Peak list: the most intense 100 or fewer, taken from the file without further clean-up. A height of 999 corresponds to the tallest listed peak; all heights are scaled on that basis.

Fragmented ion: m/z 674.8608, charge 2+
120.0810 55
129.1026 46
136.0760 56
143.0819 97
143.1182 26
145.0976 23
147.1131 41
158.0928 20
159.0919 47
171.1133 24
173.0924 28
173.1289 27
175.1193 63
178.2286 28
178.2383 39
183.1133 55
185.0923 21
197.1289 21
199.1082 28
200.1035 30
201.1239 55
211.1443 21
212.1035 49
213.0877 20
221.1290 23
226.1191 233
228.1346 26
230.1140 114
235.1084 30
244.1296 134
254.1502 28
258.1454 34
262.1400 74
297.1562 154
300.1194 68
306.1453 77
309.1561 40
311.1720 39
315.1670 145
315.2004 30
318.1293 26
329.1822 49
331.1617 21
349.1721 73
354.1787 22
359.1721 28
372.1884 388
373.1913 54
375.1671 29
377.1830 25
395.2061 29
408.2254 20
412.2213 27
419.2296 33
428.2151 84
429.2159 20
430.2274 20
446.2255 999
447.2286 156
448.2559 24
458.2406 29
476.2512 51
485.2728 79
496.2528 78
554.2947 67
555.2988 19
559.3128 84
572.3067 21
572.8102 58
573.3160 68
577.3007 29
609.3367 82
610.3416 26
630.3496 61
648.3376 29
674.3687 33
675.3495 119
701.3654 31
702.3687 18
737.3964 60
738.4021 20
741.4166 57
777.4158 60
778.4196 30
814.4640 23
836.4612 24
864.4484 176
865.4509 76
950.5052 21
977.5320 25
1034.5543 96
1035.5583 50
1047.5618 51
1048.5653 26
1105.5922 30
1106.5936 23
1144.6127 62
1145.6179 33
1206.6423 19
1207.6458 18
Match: [Carbamyl]-VTAGISFAIPSDK (confidence 90%)
Modified residues: carbamylation on the N-terminus; Elemental formula: C60H97N15O20; Calculated monoisotopic mass: 1347.7034 Da; Share of listed intensity explained: 72%; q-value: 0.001; Species: Homo sapiens; Stretches of unproven order: none
Ions assigned: y1 (147.11), y2 (262.14), y3 (349.17), y4 (446.23), y5 (559.31), y6 (630.35), y7 (777.42), y8 (864.45), y9 (977.53), y10 (1034.55), y11 (1105.59), y12 (1206.64), b1 (143.08), b2 (244.13), b3 (315.17), b4 (372.19), b5 (485.27), b6 (572.31), y1-H2O (129.10), y3-H2O (331.16), y4-H2O (428.22), b2-H2O (226.12), b3-H2O (297.16), b4-H2O (354.18), b6-H2O (554.29), b7-H2O (701.37), int GI-CO (143.12), int TA-CO (145.10), int GI (171.11), int TA (173.09), int IS-CO (173.13), int IS-H2O (183.11), int PS (185.09), int IS (201.12), int IP (211.14), int TAG-H2O (212.10), int TAG (230.11), int SF (235.11), int GIS (258.15), int PSD (300.12), int SFA (306.15), int AGIS (329.18), int ISFA (419.23), immonium F (120.08), b4 isotope (373.19), y4-H2O isotope (429.22), y4 isotope (447.23), b6-H2O isotope (555.30), b7-H2O isotope (702.37), y7 isotope (778.42), y8 isotope (865.45), y10 isotope (1035.56), y11 isotope (1106.59), y12 isotope (1207.65)

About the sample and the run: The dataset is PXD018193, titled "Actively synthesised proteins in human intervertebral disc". The sample was obtained from Homo sapiens. Recorded for this sample: material: nucleus pulposus; treatment: ex vivo explant culture with heavy arginine and lysine in hypoxia (1% oxygen); time: 7 days; medium: arginine- and lysine-free alpha-MEM with 10% dialysed FBS, Arg6 and Lys4. The protease here was trypsin. Acquisition details: instrument Orbitrap Fusion Lumos, fragmentation HCD.